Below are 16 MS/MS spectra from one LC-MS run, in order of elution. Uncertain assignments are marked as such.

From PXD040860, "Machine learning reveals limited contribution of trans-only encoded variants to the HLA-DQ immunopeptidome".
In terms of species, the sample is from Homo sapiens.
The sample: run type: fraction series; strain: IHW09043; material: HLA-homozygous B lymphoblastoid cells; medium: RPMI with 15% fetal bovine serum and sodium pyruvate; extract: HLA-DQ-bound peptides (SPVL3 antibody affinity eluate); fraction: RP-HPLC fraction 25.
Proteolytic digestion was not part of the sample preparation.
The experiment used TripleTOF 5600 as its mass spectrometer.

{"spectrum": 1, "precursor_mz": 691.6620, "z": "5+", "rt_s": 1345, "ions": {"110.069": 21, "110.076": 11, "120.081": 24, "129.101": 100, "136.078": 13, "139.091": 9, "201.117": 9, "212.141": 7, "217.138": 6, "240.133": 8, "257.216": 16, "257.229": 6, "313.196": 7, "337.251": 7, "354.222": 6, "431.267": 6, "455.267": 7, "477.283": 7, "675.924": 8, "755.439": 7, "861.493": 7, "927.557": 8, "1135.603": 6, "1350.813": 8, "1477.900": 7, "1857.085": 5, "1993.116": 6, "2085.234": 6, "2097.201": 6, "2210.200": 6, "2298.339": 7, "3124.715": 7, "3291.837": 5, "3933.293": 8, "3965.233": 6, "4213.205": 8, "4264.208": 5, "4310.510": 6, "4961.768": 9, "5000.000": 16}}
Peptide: no reliable match
Observed mass: 3453.274 Da

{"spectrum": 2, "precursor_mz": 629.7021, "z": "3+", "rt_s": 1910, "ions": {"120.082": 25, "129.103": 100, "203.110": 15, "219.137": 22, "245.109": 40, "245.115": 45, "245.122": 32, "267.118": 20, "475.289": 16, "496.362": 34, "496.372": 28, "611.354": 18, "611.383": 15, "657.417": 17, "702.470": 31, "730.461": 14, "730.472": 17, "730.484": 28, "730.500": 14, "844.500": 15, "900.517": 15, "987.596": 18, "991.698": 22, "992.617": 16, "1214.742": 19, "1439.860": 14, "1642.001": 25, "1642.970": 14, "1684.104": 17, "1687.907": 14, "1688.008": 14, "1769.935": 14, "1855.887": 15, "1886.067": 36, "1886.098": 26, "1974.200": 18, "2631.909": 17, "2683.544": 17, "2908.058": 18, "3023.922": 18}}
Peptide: RLLLPHWAKVVLTDPE, 90%
Modified residues: none
Theoretical neutral mass: 1886.0778 Da
Precursor error: +3.5 ppm
Observed mass: 1886.084 Da
Marked peaks: 245.115 -> y2, 496.362 -> b4, 702.470 -> a6, 1214.742 -> b10, 987.596 -> b8, 730.472 -> b6, 657.417 -> b11^2, 900.517 -> y8, 1642.970 -> b14

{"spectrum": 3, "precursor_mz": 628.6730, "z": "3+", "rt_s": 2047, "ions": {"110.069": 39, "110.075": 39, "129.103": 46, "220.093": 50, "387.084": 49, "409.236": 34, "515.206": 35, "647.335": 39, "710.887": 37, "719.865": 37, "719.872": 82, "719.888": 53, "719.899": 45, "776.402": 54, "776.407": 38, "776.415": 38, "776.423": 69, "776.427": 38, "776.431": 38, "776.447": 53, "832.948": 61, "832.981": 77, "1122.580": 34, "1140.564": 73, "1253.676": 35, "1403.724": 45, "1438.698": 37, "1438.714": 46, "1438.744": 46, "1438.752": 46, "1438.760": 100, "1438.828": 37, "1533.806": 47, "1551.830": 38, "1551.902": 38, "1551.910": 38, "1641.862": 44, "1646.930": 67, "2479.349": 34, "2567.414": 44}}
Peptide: EQVKNFVASHIANILNS, 90%
Modified residues: none
Theoretical neutral mass: 1882.9901 Da
Precursor error: +3.7 ppm
Observed mass: 1882.997 Da
Marked peaks: 719.872 -> b13^2, 1140.564 -> b10, 1646.930 -> b15-H2O, 832.948 -> b15^2, 220.093 -> y2, 1533.806 -> b14-H2O, 1438.744 -> b13, 110.069 -> immonium H, 776.415 -> b14^2, 1551.830 -> b14, 1253.676 -> b11, 1122.580 -> b10-H2O

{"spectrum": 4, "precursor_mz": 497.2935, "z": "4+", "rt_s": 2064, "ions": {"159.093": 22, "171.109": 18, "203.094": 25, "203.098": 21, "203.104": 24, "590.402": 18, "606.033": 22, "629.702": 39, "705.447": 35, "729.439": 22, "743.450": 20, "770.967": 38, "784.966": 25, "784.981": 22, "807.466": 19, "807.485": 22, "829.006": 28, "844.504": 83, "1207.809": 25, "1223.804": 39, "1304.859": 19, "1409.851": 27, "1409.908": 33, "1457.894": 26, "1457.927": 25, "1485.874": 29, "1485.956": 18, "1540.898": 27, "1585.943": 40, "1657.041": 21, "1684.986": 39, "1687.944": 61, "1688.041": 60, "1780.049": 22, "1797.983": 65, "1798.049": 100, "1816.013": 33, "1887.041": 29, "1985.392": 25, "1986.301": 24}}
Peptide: VAQFMWIIRKRIQLPS, 90%
Modified residues: none
Theoretical neutral mass: 1985.1397 Da
Precursor error: +2.6 ppm
Observed mass: 1985.145 Da
Marked peaks: 1798.049 -> y14-H2O, 844.504 -> y13^2, 1687.944 -> y13, 629.702 -> y15^3, 1223.804 -> y10, 770.967 -> y12^2, 705.447 -> y11^2, 1816.013 -> y14, 1887.041 -> y15, 1409.851 -> y11, 1540.898 -> y12, 203.104 -> y2, 159.093 -> immonium W, 606.033 -> y14^3, 171.109 -> b2

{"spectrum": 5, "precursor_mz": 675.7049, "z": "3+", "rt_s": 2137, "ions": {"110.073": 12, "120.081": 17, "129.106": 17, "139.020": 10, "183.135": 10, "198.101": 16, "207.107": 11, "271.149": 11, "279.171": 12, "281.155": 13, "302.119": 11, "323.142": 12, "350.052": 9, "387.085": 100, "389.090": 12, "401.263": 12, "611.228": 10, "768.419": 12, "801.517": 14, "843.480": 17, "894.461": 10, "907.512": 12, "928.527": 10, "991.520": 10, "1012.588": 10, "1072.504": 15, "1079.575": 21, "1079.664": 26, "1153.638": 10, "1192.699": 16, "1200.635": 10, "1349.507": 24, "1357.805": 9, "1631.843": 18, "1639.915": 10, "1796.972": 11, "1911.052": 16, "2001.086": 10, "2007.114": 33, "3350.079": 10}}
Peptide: NPQNTIYDAKRFIGKIF, 90%
Modified residues: none
Theoretical neutral mass: 2024.0843 Da
Precursor error: +4.2 ppm
Observed mass: 2024.093 Da
Marked peaks: 1079.664 -> y9, 843.480 -> y14^2, 120.081 -> immonium F, 1911.052 -> y16, 323.142 -> b3-NH3, 279.171 -> y2, 907.512 -> y15^2, 1796.972 -> y15-NH3, 1357.805 -> y11

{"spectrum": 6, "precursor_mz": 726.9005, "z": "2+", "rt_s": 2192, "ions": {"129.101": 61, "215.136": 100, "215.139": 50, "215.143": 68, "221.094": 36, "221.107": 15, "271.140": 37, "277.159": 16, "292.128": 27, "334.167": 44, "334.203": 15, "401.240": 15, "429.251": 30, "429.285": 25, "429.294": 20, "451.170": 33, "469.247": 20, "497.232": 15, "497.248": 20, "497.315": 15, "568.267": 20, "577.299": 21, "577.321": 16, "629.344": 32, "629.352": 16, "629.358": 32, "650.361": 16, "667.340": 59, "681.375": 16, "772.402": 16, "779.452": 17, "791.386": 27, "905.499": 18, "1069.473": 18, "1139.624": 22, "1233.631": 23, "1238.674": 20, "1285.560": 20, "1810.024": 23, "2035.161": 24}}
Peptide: GYLYIAGKCGLVPV, 90%
Modified residues: none
Theoretical neutral mass: 1451.7847 Da
Precursor error: +1.2 ppm
Observed mass: 1451.786 Da
Marked peaks: 215.139 -> y2, 334.167 -> b3, 221.094 -> b2, 1139.624 -> b11, 1238.674 -> b12, 469.247 -> a4, 681.375 -> b6, 497.232 -> b4

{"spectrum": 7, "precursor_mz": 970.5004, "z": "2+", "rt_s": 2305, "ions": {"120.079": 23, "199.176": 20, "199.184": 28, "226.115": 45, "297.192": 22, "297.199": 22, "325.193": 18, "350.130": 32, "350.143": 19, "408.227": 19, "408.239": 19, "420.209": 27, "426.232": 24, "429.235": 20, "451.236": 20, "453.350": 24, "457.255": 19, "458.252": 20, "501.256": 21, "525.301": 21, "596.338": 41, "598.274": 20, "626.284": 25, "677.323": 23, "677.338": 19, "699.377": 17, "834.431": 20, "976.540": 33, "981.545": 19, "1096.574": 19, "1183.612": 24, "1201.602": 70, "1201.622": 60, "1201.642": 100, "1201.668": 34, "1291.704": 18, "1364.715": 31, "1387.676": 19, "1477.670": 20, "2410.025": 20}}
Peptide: LISDFYPGAVTVAWKADS, 90%
Modified residues: none
Theoretical neutral mass: 1938.9727 Da
Precursor error: +7.0 ppm
Observed mass: 1938.986 Da
Marked peaks: 1201.622 -> y12, 226.115 -> internal PGA, 350.130 -> internal SDF, 199.184 -> a2, 420.209 -> y4, 1183.612 -> y12-H2O, 426.232 -> internal PGAVT, 677.323 -> y6, 120.079 -> immonium F, 525.301 -> internal PGAVTV, 429.235 -> b4, 457.255 -> internal AWKA, 325.193 -> internal PGAV

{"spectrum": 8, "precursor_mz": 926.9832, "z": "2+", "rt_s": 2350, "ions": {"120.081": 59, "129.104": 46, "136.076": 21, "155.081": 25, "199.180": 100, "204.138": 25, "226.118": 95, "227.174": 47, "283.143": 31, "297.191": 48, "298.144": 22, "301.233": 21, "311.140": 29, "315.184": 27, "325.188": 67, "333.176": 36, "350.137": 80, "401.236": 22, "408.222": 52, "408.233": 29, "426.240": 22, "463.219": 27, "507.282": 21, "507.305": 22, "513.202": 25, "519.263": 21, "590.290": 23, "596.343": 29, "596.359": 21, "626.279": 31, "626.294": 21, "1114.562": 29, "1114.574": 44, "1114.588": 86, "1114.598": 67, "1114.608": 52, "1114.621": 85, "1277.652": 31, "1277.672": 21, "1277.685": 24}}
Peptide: LISDFYPGAVTVAWKAD, 90%
Modified residues: none
Theoretical neutral mass: 1851.9407 Da
Precursor error: +6.0 ppm
Observed mass: 1851.952 Da
Marked peaks: 199.180 -> a2, 226.118 -> internal PGA, 1114.588 -> y11, 350.137 -> internal SDF, 325.188 -> internal PGAV, 120.081 -> immonium F, 227.174 -> b2, 333.176 -> y3, 1277.652 -> y12, 463.219 -> internal ISDF, 513.202 -> internal SDFY, 590.290 -> y5, 426.240 -> internal PGAVT, 519.263 -> y4, 136.076 -> immonium Y

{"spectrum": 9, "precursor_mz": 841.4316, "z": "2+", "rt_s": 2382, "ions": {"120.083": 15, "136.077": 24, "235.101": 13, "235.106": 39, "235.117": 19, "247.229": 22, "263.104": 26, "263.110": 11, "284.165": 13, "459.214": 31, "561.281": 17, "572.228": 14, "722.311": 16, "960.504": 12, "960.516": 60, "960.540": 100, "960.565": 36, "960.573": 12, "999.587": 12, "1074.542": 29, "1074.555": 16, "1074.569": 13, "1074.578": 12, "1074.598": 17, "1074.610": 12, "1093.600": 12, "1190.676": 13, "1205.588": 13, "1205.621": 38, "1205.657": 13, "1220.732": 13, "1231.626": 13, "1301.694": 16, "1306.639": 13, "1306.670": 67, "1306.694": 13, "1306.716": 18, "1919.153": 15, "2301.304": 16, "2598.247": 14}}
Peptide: DFITMNPSVVQRAFG, 90%
Modified residues: none
Theoretical neutral mass: 1680.8294 Da
Precursor error: +11.5 ppm
Observed mass: 1680.849 Da
Marked peaks: 1306.670 -> y12, 960.516 -> y9, 235.106 -> a2, 1205.621 -> y11, 459.214 -> b4-H2O, 263.104 -> b2, 561.281 -> y5-NH3, 722.311 -> b6, 120.083 -> immonium F, 284.165 -> internal PSV, 1074.569 -> y10

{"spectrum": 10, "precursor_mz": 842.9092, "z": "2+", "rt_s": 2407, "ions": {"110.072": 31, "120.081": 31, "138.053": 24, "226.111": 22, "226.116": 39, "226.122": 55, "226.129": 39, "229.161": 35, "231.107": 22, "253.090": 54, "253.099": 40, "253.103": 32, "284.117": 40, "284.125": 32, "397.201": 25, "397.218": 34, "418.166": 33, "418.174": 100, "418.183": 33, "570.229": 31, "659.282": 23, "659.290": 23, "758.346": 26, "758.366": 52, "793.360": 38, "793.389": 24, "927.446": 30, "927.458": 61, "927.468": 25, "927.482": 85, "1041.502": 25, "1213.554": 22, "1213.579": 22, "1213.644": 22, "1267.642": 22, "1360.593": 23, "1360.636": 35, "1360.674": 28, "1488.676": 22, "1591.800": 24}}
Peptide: VPQFGGGDPADIIHDF, 90%
Modified residues: none
Theoretical neutral mass: 1683.7893 Da
Precursor error: +8.6 ppm
Observed mass: 1683.804 Da
Marked peaks: 418.174 -> y3, 927.458 -> y8, 793.360 -> y15^2, 1360.636 -> y13, 284.125 -> internal DPA, 120.081 -> immonium F, 110.072 -> immonium H, 758.346 -> b8, 1488.676 -> y14, 1267.642 -> b13, 1213.554 -> y12

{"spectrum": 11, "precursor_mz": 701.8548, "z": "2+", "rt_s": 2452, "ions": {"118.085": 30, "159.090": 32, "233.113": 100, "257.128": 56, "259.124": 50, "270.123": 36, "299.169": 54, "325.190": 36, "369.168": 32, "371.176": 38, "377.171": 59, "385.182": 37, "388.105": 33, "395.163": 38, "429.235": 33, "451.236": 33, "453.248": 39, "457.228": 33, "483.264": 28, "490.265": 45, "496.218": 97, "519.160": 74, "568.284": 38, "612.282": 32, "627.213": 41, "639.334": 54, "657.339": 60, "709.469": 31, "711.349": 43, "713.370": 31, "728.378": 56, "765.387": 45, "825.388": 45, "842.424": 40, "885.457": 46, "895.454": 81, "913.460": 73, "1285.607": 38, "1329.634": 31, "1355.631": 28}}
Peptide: WTIQGAANALSGDV, 90% or WTLQGAANALSGDV, 5%
Mass alone cannot separate the I and L versions.
Modified residues: none
Theoretical neutral mass: 1401.6888 Da
Precursor error: +4.4 ppm
Observed mass: 1401.695 Da
Marked peaks for the leading candidate: 233.113 -> y2, 895.454 -> b9-H2O, 913.460 -> b9, 657.339 -> b6, 377.171 -> y4, 257.128 -> internal QGA, 728.378 -> b7, 639.334 -> b6-H2O, 299.169 -> internal IQG, 885.457 -> a9, 825.388 -> b8-NH3, 490.265 -> y5, 711.349 -> b7-NH3, 842.424 -> b8, 568.284 -> b5-H2O, 1285.607 -> b13, 270.123 -> b2-H2O, 159.090 -> immonium W, 118.085 -> y1

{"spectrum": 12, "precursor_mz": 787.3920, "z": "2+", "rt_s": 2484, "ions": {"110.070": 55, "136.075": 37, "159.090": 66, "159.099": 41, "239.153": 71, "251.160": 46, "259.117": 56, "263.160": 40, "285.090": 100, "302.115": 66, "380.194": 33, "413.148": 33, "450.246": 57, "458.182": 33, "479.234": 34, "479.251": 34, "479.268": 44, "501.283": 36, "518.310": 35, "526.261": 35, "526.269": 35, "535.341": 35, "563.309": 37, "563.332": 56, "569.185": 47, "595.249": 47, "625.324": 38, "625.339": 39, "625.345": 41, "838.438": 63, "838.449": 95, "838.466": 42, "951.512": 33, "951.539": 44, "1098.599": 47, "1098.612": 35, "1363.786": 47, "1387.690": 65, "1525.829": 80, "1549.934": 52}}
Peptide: WDSSFLGGVVHLEAG, 99%
Modified residues: none
Theoretical neutral mass: 1572.7573 Da
Precursor error: +7.7 ppm
Observed mass: 1572.769 Da
Marked peaks: 159.090 -> immonium W, 302.115 -> b2, 1387.690 -> y14, 838.438 -> y9, 110.070 -> immonium H, 1098.599 -> y11, 479.268 -> internal VHLE, 951.539 -> y10, 625.324 -> y6, 526.261 -> y5, 458.182 -> b4-H2O, 380.194 -> internal HLE

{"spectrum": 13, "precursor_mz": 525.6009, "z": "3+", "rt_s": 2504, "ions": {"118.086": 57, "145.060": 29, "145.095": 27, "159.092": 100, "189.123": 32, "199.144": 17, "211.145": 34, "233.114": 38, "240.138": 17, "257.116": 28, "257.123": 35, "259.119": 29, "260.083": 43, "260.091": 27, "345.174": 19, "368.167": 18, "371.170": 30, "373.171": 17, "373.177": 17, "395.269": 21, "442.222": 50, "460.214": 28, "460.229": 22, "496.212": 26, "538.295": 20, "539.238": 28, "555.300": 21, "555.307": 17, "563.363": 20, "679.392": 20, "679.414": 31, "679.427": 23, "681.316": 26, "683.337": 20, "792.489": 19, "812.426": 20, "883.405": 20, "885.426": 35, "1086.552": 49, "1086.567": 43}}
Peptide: ATWTIQGAANALSGDV, 60% or something else, 40%
Observed mass: 1573.781 Da
Marked peaks: 159.092 -> immonium W, 118.086 -> y1, 442.222 -> b4-H2O, 233.114 -> y2, 257.123 -> internal QGA, 460.214 -> b4, 260.091 -> internal SGD, 145.095 -> a2, 555.300 -> b5-H2O, 683.337 -> b6-H2O, 812.426 -> b8-NH3, 883.405 -> b9-NH3, 373.171 -> internal LSGD

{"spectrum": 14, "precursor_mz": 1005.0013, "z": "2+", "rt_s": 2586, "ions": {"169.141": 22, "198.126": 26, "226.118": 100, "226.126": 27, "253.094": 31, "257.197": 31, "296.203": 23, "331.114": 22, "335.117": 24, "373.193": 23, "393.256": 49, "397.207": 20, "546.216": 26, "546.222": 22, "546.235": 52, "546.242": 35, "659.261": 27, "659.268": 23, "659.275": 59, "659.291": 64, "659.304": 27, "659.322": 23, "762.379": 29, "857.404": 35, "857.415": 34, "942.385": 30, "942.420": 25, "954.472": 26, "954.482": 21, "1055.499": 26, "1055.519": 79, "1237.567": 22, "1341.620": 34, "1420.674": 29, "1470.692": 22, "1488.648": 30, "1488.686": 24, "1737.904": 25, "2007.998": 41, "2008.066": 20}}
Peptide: VPVPQFGGGDPADIIHDFQ, 90%
Modified residues: none
Theoretical neutral mass: 2007.9690 Da
Precursor error: +9.5 ppm
Observed mass: 2007.988 Da
Marked peaks: 1055.519 -> y9, 546.235 -> y4, 393.256 -> b4, 857.404 -> y16^2, 1341.620 -> y13, 954.472 -> b10, 1488.686 -> y14, 373.193 -> internal PQF, 296.203 -> b3, 659.322 -> y5, 1470.692 -> y14-H2O, 397.207 -> internal PADI

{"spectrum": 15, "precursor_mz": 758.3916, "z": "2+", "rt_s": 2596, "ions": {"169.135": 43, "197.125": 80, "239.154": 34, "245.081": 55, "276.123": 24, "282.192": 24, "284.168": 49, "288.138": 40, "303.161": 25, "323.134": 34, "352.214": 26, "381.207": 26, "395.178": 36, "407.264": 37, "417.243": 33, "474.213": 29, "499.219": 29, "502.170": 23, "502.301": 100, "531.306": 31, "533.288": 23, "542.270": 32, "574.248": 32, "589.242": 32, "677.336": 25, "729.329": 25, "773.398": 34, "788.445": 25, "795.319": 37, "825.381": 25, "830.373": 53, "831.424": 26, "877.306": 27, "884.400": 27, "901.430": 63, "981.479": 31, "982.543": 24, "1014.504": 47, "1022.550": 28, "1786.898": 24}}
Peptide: DEIQCQLAIPVSSL, 90%
Modified residues: none
Theoretical neutral mass: 1514.7650 Da
Precursor error: +2.4 ppm
Observed mass: 1514.769 Da
Marked peaks: 502.301 -> y5, 901.430 -> b8, 245.081 -> b2, 830.373 -> b7, 284.168 -> internal PVS, 1014.504 -> b9, 589.242 -> b5, 474.213 -> internal EIQC, 884.400 -> b8-NH3, 282.192 -> internal AIP

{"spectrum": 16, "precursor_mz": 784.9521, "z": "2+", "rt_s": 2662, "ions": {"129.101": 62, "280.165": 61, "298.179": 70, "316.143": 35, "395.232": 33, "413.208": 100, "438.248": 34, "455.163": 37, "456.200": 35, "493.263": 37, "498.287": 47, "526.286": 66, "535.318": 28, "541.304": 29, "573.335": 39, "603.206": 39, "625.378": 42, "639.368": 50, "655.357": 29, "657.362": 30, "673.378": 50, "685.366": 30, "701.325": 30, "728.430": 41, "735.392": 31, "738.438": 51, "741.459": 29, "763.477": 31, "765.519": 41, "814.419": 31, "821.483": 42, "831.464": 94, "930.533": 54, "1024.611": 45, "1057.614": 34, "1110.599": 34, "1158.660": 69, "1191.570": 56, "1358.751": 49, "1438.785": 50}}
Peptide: GGGLAGLLVGTLDVVLD, 85% or something else, 15%
Modified residues: none
Theoretical neutral mass: 1567.8821 Da
Precursor error: +4.8 ppm
Observed mass: 1567.890 Da
Marked peaks: 413.208 -> b6, 831.464 -> y8, 526.286 -> b7, 930.533 -> y9, 738.438 -> b9, 639.368 -> b8, 673.378 -> y6, 655.357 -> y6-H2O